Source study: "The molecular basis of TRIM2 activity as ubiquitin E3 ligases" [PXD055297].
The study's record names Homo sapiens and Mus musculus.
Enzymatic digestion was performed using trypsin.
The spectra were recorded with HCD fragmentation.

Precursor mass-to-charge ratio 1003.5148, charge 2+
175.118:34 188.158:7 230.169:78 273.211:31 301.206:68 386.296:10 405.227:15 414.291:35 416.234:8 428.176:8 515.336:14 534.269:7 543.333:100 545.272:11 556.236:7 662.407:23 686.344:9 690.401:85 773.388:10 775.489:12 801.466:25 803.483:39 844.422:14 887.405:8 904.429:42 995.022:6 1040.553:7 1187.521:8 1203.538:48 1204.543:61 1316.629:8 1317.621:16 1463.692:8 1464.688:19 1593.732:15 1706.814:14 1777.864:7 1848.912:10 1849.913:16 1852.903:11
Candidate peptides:
1) [TMT6plex]-ALEFIPSDQQNEMVR: almost certain, 99%
Modifications: a TMT 6/10/11-plex tag on the N-terminus
Monoisotopic mass: 2005.0142 Da
Matched intensity: 78%
Bond coverage: 9 of 14
Measured neutral mass: 2005.015 Da
Annotated peaks:
ion	m/z
y1	175.118
y3	405.227
y4	534.269
y7	904.429
y10	1203.538
y11	1316.629
y12	1463.692
b1	301.206
b2	414.291
b3	543.333
b4	690.401
b5	803.483
y7-17	887.405
a1	273.211
a2	386.296
a3	515.336
a4	662.407
a5	775.489
internal PSDQ	428.176
internal PSDQQ	556.236
whole tag	230.169
y10 13C	1204.543
Likely also present: [TMT6plex]-ADEVEALTFPPSSGK[TMT6plex] (2+), giving b2 416.234, b3 545.272, b5 773.388, y6 801.466, b6 844.422